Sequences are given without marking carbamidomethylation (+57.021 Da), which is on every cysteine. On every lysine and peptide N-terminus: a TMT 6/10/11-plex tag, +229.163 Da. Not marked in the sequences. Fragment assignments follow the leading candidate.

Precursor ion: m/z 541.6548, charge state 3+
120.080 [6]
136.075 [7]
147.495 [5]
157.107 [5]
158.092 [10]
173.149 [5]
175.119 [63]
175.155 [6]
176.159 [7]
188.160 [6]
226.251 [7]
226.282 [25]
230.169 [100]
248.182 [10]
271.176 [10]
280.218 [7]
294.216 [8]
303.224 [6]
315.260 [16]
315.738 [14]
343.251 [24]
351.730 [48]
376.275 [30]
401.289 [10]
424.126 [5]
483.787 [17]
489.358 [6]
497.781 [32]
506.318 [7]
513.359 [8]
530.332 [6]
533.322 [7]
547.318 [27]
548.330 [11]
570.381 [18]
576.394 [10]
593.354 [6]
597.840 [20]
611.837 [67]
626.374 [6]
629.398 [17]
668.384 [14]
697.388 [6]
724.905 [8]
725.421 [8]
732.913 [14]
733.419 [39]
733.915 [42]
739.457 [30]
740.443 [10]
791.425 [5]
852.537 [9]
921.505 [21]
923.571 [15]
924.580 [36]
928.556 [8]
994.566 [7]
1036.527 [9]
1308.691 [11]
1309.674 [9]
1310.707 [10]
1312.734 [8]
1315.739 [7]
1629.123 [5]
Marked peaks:
m/z 230.169: intact tag
m/z 611.837: b6²⁺
m/z 175.119: y1
m/z 351.730: b2²⁺
m/z 497.781: b4²⁺
m/z 547.318: b5²⁺
m/z 921.505: y7
m/z 629.398: y5
m/z 668.384: b7²⁺
m/z 740.443: y6-H2O
m/z 401.289: y3
m/z 158.092: y1-NH3
m/z 271.176: y2-NH3
m/z 1036.527: y8
m/z 294.216: b1²⁺
m/z 994.566: b4
m/z 136.075: Imm-Y
m/z 530.332: y4
m/z 157.107: y1-H2O
Possible sequences:
* KDYEVELLR, 0.99
Modified residues: only the fixed ones; Formula: C68[13C]8H125N15[15N]2O21; Calculated mass: 1621.9445 Da; Precursor error: -1.2 ppm; Share of listed intensity explained: 45%; Bonds covered: 7 of 8; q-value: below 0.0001; Protein: Nucleolar transcription factor 1 (UBTF, P17480); Position in protein: 352-360; Species: Homo sapiens; Order not shown by the fragments: Y3-E4

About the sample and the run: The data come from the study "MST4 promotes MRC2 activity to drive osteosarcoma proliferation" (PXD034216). The sample analysed here came from Homo sapiens. The sample: strain: SaOS-2; material: osteosarcoma cells; tmt mix: MST4 overexpression and empty vector control, three replicates each. Proteolysis: trypsin. Acquired on Orbitrap Fusion with HCD.